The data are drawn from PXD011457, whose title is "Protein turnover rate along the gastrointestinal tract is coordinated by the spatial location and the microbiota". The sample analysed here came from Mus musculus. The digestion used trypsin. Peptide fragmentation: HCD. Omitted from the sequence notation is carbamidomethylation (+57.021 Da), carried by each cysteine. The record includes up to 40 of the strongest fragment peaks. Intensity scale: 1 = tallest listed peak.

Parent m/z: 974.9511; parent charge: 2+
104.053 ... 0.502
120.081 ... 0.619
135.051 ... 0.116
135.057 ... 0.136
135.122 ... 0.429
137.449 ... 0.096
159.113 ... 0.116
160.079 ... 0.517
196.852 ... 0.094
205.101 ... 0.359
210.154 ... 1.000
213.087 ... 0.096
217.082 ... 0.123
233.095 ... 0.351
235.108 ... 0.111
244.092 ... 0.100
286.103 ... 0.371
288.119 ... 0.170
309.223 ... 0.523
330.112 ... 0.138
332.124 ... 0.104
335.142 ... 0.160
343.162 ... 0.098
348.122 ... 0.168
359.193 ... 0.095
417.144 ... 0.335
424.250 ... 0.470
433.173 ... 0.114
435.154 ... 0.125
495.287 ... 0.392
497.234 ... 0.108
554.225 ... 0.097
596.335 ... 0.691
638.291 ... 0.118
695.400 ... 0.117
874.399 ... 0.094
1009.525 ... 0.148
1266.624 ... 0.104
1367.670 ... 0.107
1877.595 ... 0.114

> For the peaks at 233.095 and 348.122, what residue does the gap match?
The step is 115.027; aspartate (D) has residue mass 115.027 and matches it.

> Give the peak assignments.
[(104.053, "M immonium"), (120.081, "F immonium"), (135.122, "y(1)-H2O"), (205.101, "a(2)"), (210.154, "y(2)"), (217.082, "int(TD)"), (233.095, "b(2)"), (235.108, "int(SF)"), (244.092, "int(DQ)"), (288.119, "int(TAD)"), (309.223, "y(3)"), (330.112, "b(3)-H2O"), (343.162, "int(DQV)"), (348.122, "b(3)"), (417.144, "b(4)-H2O"), (424.250, "y(4)"), (435.154, "b(4)"), (495.287, "y(5)"), (596.335, "y(6)"), (695.400, "y(7)"), (1009.525, "y(10)"), (1266.624, "y(12)"), (1367.670, "y(13)")]

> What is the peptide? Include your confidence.
1) MTDSFTEQADQVTADVGK[Label:13C(6)], probability 0.99

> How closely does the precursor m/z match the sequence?
The error is +2.5 ppm relative to the theoretical m/z of 974.9486.

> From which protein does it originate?
Dihydropteridine reductase (Qdpr, Q8BVI4), residues 53 to 70.